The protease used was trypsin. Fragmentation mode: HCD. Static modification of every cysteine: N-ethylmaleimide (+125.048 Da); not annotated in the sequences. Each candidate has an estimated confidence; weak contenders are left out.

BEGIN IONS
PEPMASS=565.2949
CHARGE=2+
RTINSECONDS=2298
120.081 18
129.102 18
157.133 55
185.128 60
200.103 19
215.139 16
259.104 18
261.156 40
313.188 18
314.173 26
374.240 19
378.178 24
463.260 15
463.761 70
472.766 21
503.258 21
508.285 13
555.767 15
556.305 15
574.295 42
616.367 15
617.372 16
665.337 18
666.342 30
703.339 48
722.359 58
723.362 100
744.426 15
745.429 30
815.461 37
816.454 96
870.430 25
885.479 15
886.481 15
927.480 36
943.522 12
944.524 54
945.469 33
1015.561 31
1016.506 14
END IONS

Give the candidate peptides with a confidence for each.
LAELEAADAAR
Chance of being right: 99%

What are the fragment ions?
a2+ at 157.13, b2+ at 185.13, b3+ at 314.17, y5+ at 503.26, b5+ at 556.31, y6+ at 574.30, y7+ at 703.34, y9+ at 945.47, y10+ at 1016.51

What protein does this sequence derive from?
Derlin (FGENESH: predicted gene_1.390, A0A0K3C4I1, Rhodotorula toruloides), residues 225 to 235 (not unique: other genes encoding it, 2).

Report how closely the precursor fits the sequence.
theoretical_mz=565.2960; error=-2.0 ppm.

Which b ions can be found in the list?
b2, b3 and b5.